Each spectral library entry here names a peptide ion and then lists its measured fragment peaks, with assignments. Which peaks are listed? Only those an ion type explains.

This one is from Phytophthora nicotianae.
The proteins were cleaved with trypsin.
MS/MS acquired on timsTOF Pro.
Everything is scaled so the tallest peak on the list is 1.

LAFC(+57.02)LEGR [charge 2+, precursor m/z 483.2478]
- (457.2360 0.023) <y4-NH3>
- (474.2700 0.245) <y4>
- (634.3000 0.575) <y5>
- (763.3640 0.014) <y6-H2O>
- (781.3690 1.000) <y6>
- (852.4120 0.428) <y7>
Chance of being right: 99%

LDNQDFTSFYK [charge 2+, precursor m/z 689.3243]
- (310.1770 0.052) <y2>
- (343.1640 0.031) <b3>
- (358.1370 0.020) <DNQ internal>
- (457.2400 0.063) <y3>
- (471.2230 0.047) <b4>
- (473.1620 0.026) <DNQD internal>
- (544.2780 0.166) <y4>
- (568.2470 0.020) <b5-H2O>
- (569.2240 0.040) <b5-NH3>
- (586.2530 0.082) <b5>
- (627.3240 0.027) <y5-H2O>
- (632.7800 0.030) <y10²⁺>
- (645.3260 0.218) <y5>
- (680.3160 0.084) <p-H2O²⁺>
- (715.3020 0.016) <b6-H2O>
- (716.3000 0.028) <b6-NH3>
- (733.3180 0.026) <b6>
- (792.3990 0.271) <y6>
- (817.3390 0.034) <b7-NH3>
- (834.3600 0.059) <b7>
- (889.4220 0.020) <y7-H2O>
- (903.3780 0.031) <b8-H2O>
- (907.4230 0.535) <y7>
- (921.4120 0.014) <b8>
- (1035.4810 0.227) <y8>
- (1132.5129 0.157) <y9-NH3>
- (1149.5300 0.262) <y9>
- (1247.5400 0.136) <y10-NH3>
- (1264.5460 0.120) <y10>
- (1377.6370 1.000) <p>
Chance of being right: 99%

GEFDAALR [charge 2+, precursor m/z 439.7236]
- (430.2770 0.289) <y4>
- (527.2980 0.019) <y5-H2O>
- (545.3050 0.606) <y5>
- (675.3460 0.033) <y6-NH3>
- (692.3740 1.000) <y6>
- (821.4150 0.012) <y7>
Chance of being right: 99%

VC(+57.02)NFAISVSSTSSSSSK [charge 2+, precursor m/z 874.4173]
- (374.1510 0.029) <b3>
- (408.2100 0.018) <y4>
- (422.1510 0.011) <C(+57.02)NF internal>
- (521.2200 0.093) <b4>
- (564.2640 0.027) <y6-H2O>
- (575.2250 0.022) <b5-NH3>
- (582.2810 0.033) <y6>
- (592.2570 0.141) <b5>
- (677.3480 0.038) <a6>
- (683.3220 0.033) <y7>
- (688.3140 0.083) <b6-NH3>
- (705.3410 0.191) <b6>
- (764.3760 0.010) <a7>
- (770.3580 0.069) <y8>
- (774.3650 0.012) <b7-H2O>
- (775.3570 0.036) <b7-NH3>
- (792.3790 0.049) <b7>
- (857.3890 0.260) <y9>
- (891.4410 0.036) <b8>
- (956.4570 0.100) <y10>
- (978.4700 0.012) <b9>
- (1025.4860 0.012) <y11-H2O>
- (1043.4910 0.448) <y11>
- (1156.5699 0.167) <y12>
- (1209.5990 0.013) <y13-H2O>
- (1227.6110 0.125) <y13>
- (1488.7350 0.076) <y15>
- (1648.7480 0.057) <y16>
- (1747.8220 1.000) <p>
Chance of being right: 99%

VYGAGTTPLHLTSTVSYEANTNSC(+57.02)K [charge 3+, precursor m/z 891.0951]
- (391.1990 0.013) <b4>
- (508.2190 0.011) <y4>
- (609.2650 0.012) <y5>
- (650.3180 0.017) <b7>
- (723.3110 0.040) <y6>
- (794.3540 0.071) <y7>
- (923.3920 0.056) <y8>
- (1011.4910 0.013) <y18²⁺>
- (1086.4561 0.051) <y9>
- (1173.4880 0.097) <y10>
- (1211.6591 0.013) <b12>
- (1286.6060 0.012) <y24²⁺>
- (1381.7180 0.045) <b14-H2O>
- (1399.7260 0.045) <b14>
- (1470.7930 0.019) <a15>
- (1480.7810 0.051) <b15-H2O>
- (1498.7830 0.088) <b15>
- (1567.8210 0.020) <b16-H2O>
- (1585.8340 0.051) <b16>
- (1730.8750 0.027) <b17-H2O>
- (1748.8860 0.019) <b17>
- (1877.9301 0.073) <b18>
- (1948.9680 0.037) <b19>
- (2021.9740 0.021) <y18>
- (2063.0149 0.011) <b20>
- (2123.0171 0.026) <y19>
- (2164.0691 0.027) <b21>
- (2281.0840 0.073) <y21>
- (2391.1289 0.012) <y23-H2O>
- (2409.1431 0.244) <y23>
- (2671.2710 1.000) <p>
Chance of being right: 99%

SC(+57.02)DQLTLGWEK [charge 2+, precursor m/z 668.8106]
- (491.1530 0.081) <b4>
- (519.2610 0.302) <y4>
- (576.2450 0.208) <a5>
- (604.2370 0.158) <b5>
- (625.3030 0.137) <y10²⁺>
- (632.3430 0.253) <y5>
- (659.8140 0.214) <p-H2O²⁺>
- (705.2980 0.084) <b6>
- (733.3920 1.000) <y6>
- (846.4760 0.442) <y7>
- (875.3980 0.077) <b8>
- (957.5010 0.098) <y8-NH3>
- (974.5300 0.372) <y8>
- (1089.5630 0.667) <y9>
Chance of being right: 99%